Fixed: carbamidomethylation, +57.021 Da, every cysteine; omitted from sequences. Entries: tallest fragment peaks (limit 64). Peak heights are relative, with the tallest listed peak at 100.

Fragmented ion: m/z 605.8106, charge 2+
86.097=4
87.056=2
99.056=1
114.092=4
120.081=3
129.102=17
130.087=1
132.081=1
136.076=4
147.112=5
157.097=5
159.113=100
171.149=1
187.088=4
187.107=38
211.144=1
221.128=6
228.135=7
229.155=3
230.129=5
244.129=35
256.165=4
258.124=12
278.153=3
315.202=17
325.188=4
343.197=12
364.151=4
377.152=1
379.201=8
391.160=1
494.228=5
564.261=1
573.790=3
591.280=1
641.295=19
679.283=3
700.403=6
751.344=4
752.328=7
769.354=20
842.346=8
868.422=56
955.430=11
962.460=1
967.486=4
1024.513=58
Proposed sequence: SVGVVQFDTMK
Assignment confidence: 99%
PTMs: none | Elemental formula: C53H87N13O17S | Monoisotopic mass: 1209.6064 Da | Intensity explained: 84% | Bonds covered: 9 of 10 | Observed mass: 1209.607 Da
Fragment assignments: imm(F) = 120.081, y_1-H2O+ = 129.102, y_1-NH3+ = 130.087, y_1+ = 147.112, int. VG = 157.097, a_2+ = 159.113, b_2+ = 187.107, int. VQ = 228.135, b_3+ = 244.129, int. VGV = 256.165, y_2+ = 278.153, a_4+ = 315.202, b_4-H2O+ = 325.188, b_4+ = 343.197, int. FDT = 364.151, y_3+ = 379.201, int. QFD = 391.160, y_4+ = 494.228, y_5+ = 641.295, y_6-H2O+ = 751.344, y_6-NH3+ = 752.328, y_6+ = 769.354, y_7+ = 868.422, y_8+ = 967.486, y_9+ = 1024.513

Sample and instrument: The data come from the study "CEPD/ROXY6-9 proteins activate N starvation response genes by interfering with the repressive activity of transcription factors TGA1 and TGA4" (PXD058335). The sample analysed here came from Arabidopsis thaliana. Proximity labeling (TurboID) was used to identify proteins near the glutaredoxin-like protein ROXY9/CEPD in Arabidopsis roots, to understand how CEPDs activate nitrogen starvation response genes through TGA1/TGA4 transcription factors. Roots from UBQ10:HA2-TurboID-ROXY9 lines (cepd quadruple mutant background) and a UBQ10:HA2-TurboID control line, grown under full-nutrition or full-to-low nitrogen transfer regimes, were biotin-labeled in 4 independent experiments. Sample details: strain: Col-0; material: root; treatment: biotin 150 µM, 1 h; extract: streptavidin pull-down of biotinylated proteins. Cleaved with trypsin. Acquisition was done on Q Exactive HF. Fragment m/z values are singly charged equivalents where a charge could be assigned, and as recorded otherwise.